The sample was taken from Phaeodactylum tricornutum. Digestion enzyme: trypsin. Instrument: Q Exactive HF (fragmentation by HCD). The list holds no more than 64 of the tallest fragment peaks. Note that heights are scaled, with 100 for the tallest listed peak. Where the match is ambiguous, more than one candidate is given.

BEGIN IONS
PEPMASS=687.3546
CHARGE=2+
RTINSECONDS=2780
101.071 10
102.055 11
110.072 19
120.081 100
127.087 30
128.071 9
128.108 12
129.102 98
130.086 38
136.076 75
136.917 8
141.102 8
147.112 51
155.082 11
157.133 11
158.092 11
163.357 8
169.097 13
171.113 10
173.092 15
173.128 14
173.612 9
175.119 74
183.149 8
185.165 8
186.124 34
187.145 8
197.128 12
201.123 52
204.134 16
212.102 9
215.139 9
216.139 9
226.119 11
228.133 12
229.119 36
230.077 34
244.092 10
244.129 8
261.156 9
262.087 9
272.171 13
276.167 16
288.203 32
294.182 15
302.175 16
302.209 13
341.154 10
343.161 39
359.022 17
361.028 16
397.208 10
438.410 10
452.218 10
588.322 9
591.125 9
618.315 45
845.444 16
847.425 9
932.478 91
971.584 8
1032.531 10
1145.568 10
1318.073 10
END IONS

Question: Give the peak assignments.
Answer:
- 175.119: y1+
- 288.203: y2+
- 618.315: y5+
- 845.444: y7+
- 932.478: y8+
- 229.119: b2+
- 343.161: b3+
- 158.092: y1-NH3+
- 201.123: a2+
- 102.055: E immonium

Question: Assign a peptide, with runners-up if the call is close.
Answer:
1. LDNVSNISNELR (0.99)